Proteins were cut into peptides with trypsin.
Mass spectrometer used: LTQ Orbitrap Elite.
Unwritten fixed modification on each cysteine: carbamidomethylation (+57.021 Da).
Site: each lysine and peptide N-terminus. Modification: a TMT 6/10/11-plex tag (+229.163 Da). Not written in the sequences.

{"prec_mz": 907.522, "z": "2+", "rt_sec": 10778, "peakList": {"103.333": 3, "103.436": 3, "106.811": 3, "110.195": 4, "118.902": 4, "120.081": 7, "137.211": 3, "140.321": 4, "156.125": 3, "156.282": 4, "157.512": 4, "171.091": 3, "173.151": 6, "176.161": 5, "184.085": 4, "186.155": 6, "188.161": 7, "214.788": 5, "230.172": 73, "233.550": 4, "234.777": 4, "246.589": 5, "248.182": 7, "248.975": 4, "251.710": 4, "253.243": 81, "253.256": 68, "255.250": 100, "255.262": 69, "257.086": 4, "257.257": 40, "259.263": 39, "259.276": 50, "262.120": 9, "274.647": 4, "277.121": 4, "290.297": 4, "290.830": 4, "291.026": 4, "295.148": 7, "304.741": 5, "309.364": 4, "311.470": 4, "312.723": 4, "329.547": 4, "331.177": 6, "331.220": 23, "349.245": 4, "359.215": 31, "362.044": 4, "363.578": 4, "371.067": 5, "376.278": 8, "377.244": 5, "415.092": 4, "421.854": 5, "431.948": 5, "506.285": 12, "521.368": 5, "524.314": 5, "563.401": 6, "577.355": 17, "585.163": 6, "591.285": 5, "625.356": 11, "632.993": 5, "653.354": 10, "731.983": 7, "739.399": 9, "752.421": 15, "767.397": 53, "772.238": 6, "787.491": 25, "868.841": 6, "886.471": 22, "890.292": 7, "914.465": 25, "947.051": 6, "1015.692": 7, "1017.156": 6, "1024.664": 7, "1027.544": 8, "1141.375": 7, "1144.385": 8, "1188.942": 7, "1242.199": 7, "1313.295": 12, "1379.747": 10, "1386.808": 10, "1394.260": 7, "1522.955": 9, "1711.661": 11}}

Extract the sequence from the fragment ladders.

The precursor's neutral mass is 1813.029 Da, given m/z 907.522 and charge 2+.

The y series goes from the C-terminus, and its starting value is water plus a proton (19.018):
y1 376.278: +357.260 = K(+229.16)
y3 577.355: +201.077 = tentatively N + S, order unknown
y5 787.491: +210.136 = tentatively L/I + P, order unknown
Taking the last y ion from MH+ leaves 1026.55 = a gap, left open

b series, read from the N-terminus, beginning at a proton (1.007):
b1 359.215: +358.208 = E with the terminal +229.16
b2 506.285: +147.070 = F
b3 653.354: +147.069 = F
b4 767.397: +114.043 = N
b5 914.465: +147.068 = F
b6 1027.544: +113.079 = L/I

Partial sequence: EFFNFL<210.136><201.077>K. Each L may be isoleucine.

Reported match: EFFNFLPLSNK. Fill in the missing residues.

210.136 = PL (calculated 210.137)
201.077 = SN (calculated 201.075)
Calculated mass 1813.018 Da; observed 1813.029 Da.

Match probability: 99%
Ions assigned:
230.172: whole tag
767.397: b4
359.215: b1
787.491: y5
914.465: b5
331.220: a1
886.471: a5
577.355: y3
506.285: b2
625.356: a3
653.354: b3
739.399: a4
1027.544: b6
376.278: y1
120.081: F immonium